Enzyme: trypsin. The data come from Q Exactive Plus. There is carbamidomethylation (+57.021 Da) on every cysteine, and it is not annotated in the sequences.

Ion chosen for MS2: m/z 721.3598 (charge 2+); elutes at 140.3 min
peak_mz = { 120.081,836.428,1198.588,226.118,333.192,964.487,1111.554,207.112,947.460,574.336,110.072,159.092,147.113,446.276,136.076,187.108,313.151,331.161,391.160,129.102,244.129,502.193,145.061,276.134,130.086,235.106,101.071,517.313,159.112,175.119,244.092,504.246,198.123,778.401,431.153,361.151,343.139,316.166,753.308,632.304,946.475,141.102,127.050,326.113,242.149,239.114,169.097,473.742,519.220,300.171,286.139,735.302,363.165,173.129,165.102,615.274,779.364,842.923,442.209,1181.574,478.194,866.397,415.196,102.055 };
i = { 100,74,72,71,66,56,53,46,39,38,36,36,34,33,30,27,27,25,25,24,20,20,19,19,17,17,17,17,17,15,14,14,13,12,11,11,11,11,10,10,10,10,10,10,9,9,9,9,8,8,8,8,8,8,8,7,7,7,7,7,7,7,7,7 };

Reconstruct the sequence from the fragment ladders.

From precursor m/z 721.3598 and charge 2+, the neutral mass comes to 1440.705 Da.

y fragments, read from the C-terminus, starting with one water and one proton (19.018):
y1 147.113: +128.095 = K
y2 333.192: +186.079 = W
y3 446.276: +113.084 = L/I
y4 517.313: +71.037 = A
y5 574.336: +57.023 = G
y7 836.428: +262.092 = a gap that could be D + F, or M + M
y8 964.487: +128.059 = Q
y9 1111.554: +147.067 = F
y10 1198.588: +87.034 = S
Final y -> MH+: 243.12 = a gap that could be D + K, or R + S

Reading from the N-terminal end, the b series starts at a proton (1.007):
b2 145.061: +144.054 = a gap that could be G + S
b3 244.129: +99.068 = V
b4 331.161: +87.032 = S

Result: {144.054}VSFQ{262.092}GALWK, incomplete where a mass is shown. Mass does not tell L from I, so L stands for either.

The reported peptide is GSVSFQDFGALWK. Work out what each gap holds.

Gap 144.054 -> GS (144.053)
Gap 262.092 -> DF (262.095)
The peptide's calculated mass is 1440.704 Da.

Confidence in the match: 99%
Annotated peaks: 147.11 (y1+ +K), 333.19 (y2+ +W), 446.28 (y3+ +L), 517.31 (y4+ +A), 574.34 (y5+ +G), 836.43 (y7+ +DF), 964.49 (y8+ +Q), 1111.55 (y9+ +F), 1198.59 (y10+ +S), 145.06 (b2+ +GS), 244.13 (b3+ +V), 331.16 (b4+ +S), 129.10 (y1-H2O+), 130.09 (y1-NH3+), 316.17 (y2-NH3+), 946.48 (y8-H2O+), 947.46 (y8-NH3+), 473.74 (y8-H2O++), 127.05 (b2-H2O+), 226.12 (b3-H2O+), 313.15 (b4-H2O+), 159.11 (int(SV-CO)), 169.10 (int(SV-H2O)), 187.11 (int(SV)), 207.11 (int(SF-CO)), 235.11 (int(SF)), 242.15 (int(GAL)), 244.09 (int(QD)), 276.13 (int(FQ)), 300.17 (int(LW)), 363.17 (int(SFQ)), 391.16 (int(FQD)), 478.19 (int(SFQD)), 101.07 (Q immonium), 120.08 (F immonium), 159.09 (W immonium)